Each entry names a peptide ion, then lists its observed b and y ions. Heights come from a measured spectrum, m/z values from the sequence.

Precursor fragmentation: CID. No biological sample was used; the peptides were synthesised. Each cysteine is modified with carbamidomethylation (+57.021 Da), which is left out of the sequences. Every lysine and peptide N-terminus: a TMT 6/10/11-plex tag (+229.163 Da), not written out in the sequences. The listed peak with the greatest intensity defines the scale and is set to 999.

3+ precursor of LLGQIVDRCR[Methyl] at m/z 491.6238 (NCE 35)
moz=189.135, intensity=130, id=y1
moz=253.137, intensity=999, id=y3^2
moz=310.650, intensity=20, id=y4^2
moz=343.254, intensity=140, id=b1
moz=349.165, intensity=120, id=y2
moz=360.185, intensity=40, id=y5^2
moz=416.727, intensity=40, id=y6^2
moz=456.338, intensity=220, id=b2
moz=480.756, intensity=20, id=y7^2
moz=505.266, intensity=130, id=y3
moz=509.267, intensity=100, id=y8^2
moz=513.360, intensity=160, id=b3
moz=562.853, intensity=110, id=b8^2
moz=565.809, intensity=310, id=y9^2
moz=620.293, intensity=40, id=y4
moz=641.418, intensity=699, id=b4
moz=642.868, intensity=330, id=b9^2
moz=719.362, intensity=20, id=y5
moz=754.502, intensity=270, id=b5
moz=853.571, intensity=40, id=b6
moz=960.504, intensity=10, id=y7
moz=968.598, intensity=370, id=b7

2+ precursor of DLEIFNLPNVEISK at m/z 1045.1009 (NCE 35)
moz=345.197, intensity=80, id=b1
moz=376.276, intensity=40, id=y1
moz=458.281, intensity=80, id=b2
moz=463.308, intensity=110, id=y2
moz=576.392, intensity=110, id=y3
moz=587.324, intensity=370, id=b3
moz=700.408, intensity=250, id=b4
moz=705.434, intensity=100, id=y4
moz=804.503, intensity=40, id=y5
moz=847.476, intensity=210, id=b5
moz=918.546, intensity=30, id=y6
moz=961.519, intensity=490, id=b6
moz=1015.599, intensity=999, id=y7
moz=1074.603, intensity=549, id=b7
moz=1128.683, intensity=180, id=y8
moz=1242.725, intensity=200, id=y9
moz=1285.699, intensity=20, id=b9
moz=1384.767, intensity=50, id=b10
moz=1389.794, intensity=260, id=y10
moz=1502.878, intensity=90, id=y11
moz=1513.810, intensity=60, id=b11
moz=1626.894, intensity=40, id=b12
moz=1631.921, intensity=40, id=y12
moz=1713.926, intensity=10, id=b13
moz=1745.005, intensity=30, id=y13

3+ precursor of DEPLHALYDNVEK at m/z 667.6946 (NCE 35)
moz=345.197, intensity=60, id=b1
moz=376.276, intensity=240, id=y1
moz=411.221, intensity=679, id=b5^2
moz=446.740, intensity=799, id=b6^2
moz=474.240, intensity=100, id=b2
moz=498.764, intensity=10, id=y6^2
moz=503.282, intensity=659, id=b7^2
moz=505.318, intensity=839, id=y2
moz=571.292, intensity=110, id=b3
moz=584.814, intensity=380, id=b8^2
moz=590.824, intensity=20, id=y8^2
moz=604.387, intensity=200, id=y3
moz=642.327, intensity=879, id=b9^2
moz=659.354, intensity=80, id=y9^2
moz=684.377, intensity=290, id=b4
moz=699.349, intensity=639, id=b10^2
moz=718.430, intensity=320, id=y4
moz=748.883, intensity=999, id=b11^2
moz=764.422, intensity=70, id=y11^2
moz=813.404, intensity=260, id=b12^2
moz=821.435, intensity=140, id=b5
moz=828.943, intensity=30, id=y12^2
moz=833.457, intensity=360, id=y5
moz=892.473, intensity=60, id=b6
moz=996.520, intensity=300, id=y6
moz=1005.557, intensity=30, id=b7
moz=1109.604, intensity=90, id=y7
moz=1180.641, intensity=50, id=y8

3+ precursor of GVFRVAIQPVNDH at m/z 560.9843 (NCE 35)
moz=271.104, intensity=20, id=y2
moz=345.218, intensity=10, id=b4^2
moz=385.147, intensity=30, id=y3
moz=386.260, intensity=20, id=b2
moz=430.271, intensity=100, id=b6^2
moz=484.215, intensity=20, id=y4
moz=486.813, intensity=40, id=b7^2
moz=496.762, intensity=20, id=y9^2
moz=533.328, intensity=90, id=b3
moz=550.843, intensity=180, id=b8^2
moz=581.268, intensity=50, id=y5
moz=599.369, intensity=40, id=b9^2
moz=648.903, intensity=160, id=b10^2
moz=697.881, intensity=10, id=y12^2
moz=705.925, intensity=200, id=b11^2
moz=709.326, intensity=50, id=y6
moz=763.438, intensity=999, id=b12^2
moz=1100.678, intensity=20, id=b8

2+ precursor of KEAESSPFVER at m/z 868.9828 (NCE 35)
moz=304.162, intensity=80, id=y2
moz=403.230, intensity=40, id=y3
moz=502.295, intensity=40, id=b5^2
moz=545.811, intensity=210, id=b6^2
moz=550.298, intensity=50, id=y4
moz=587.428, intensity=519, id=b1
moz=594.337, intensity=50, id=b7^2
moz=647.351, intensity=370, id=y5
moz=667.871, intensity=509, id=b8^2
moz=716.471, intensity=649, id=b2
moz=717.406, intensity=480, id=b9^2
moz=734.383, intensity=210, id=y6
moz=781.927, intensity=589, id=b10^2
moz=787.508, intensity=250, id=b3
moz=821.415, intensity=999, id=y7
moz=916.550, intensity=699, id=b4
moz=950.458, intensity=170, id=y8
moz=1003.582, intensity=200, id=b5
moz=1021.495, intensity=629, id=y9
moz=1090.615, intensity=450, id=b6
moz=1150.537, intensity=539, id=y10
moz=1334.736, intensity=160, id=b8
moz=1433.804, intensity=140, id=b9
moz=1562.847, intensity=719, id=b10